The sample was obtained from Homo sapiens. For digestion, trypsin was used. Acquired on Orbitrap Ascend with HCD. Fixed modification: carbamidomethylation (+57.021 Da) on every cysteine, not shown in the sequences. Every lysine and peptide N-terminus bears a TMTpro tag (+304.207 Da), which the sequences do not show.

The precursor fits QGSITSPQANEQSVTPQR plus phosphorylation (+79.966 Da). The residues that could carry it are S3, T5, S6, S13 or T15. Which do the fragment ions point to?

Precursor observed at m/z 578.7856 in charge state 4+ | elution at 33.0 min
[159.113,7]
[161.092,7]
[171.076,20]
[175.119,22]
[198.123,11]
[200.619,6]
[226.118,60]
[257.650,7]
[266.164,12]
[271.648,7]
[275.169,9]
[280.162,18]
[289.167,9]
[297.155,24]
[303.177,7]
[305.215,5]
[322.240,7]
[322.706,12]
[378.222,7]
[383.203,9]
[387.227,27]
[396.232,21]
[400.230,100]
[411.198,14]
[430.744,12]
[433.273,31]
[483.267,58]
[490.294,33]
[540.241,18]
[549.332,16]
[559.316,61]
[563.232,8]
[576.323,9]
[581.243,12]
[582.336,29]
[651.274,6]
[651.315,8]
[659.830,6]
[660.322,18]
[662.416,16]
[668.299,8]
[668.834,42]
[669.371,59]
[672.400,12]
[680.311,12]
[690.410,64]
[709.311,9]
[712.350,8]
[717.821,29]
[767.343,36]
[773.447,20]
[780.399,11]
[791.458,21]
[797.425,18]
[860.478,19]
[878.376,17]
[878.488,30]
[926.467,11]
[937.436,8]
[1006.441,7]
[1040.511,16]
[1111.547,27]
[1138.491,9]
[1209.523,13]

The peptide is QGSITSPQANEQSVT[Phospho]PQR, with the modification on T15. Take y4 at 581.243 and y5 at 680.311: this evidence fits T15 and not S13. When tested against y12++ at 717.821, y6 at 767.343 and b6 at 878.488, the placement at T15 holds and the placement at S6 does not. Judged by y12++ at 717.821, y6 at 767.343 and b6 at 878.488, the fit is to T15 and not to T5.

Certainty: almost certain, 99%
Fragment annotation: 400.23 y3, 690.41 b4, 559.32 b3-H2O, 226.12 int(PQ), 669.37 y6-H3PO4, 483.27 y4-H3PO4, 668.83 y12-H3PO4++, 767.34 y6, 490.29 b2, 433.27 b1, 878.49 b6, 717.82 y12++, 582.34 y5-H3PO4, 1111.55 y10-H3PO4, 297.16 int(PQA), 175.12 y1, 791.46 b5, 773.45 b5-H2O, 860.48 b6-H2O, 540.24 int(PQANE), 797.43 y7-H3PO4, 878.38 y7-NH3, 662.42 a4, 1040.51 y9-H3PO4, 549.33 a3, 411.20 int(PQAN), 1209.52 y10, 680.31 y5, 581.24 y4, 672.40 b4-H2O, 926.47 y8-H3PO4, 198.12 int(PQ-CO), 709.31 y12-NH3++, 383.20 y3-NH3, 1138.49 y9, 563.23 y4-H2O, 668.30 int(PQANEQ), 712.35 y13-H3PO4++, 303.18 y2, 1006.44 y8-H2O, 200.62 y3++, 305.22 intact tag